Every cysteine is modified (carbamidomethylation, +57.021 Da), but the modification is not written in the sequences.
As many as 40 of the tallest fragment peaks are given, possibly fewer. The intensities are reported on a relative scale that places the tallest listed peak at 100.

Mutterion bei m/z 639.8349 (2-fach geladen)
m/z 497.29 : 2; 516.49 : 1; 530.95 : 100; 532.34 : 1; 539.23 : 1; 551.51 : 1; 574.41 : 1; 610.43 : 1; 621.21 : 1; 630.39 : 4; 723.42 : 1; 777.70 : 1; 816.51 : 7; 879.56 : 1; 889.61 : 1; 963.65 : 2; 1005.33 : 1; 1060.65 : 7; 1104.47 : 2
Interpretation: FAPFWNEIVR (0.99)
Molecular formula: C63H87N15O14
Mass error: -0.3 ppm
Matched intensity: 87%
Backbone bonds with an ion: 4 of 9
Residues whose order the peaks leave open: F1-A2, N6-R10
Interpreted peaks: 530.95 y8^2, 1060.65 y8, 816.51 y6, 630.39 y5, 963.65 y7

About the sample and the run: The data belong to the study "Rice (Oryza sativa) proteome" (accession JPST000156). The sample comes from Oryza sativa. Experimental condition: material: undifferentiated cultured cells; extract: tryptic digest. Enzyme used for proteolysis: trypsin. Which instrument? LTQ Orbitrap. Fragment masses are of low resolution, good to about 0.5 m/z.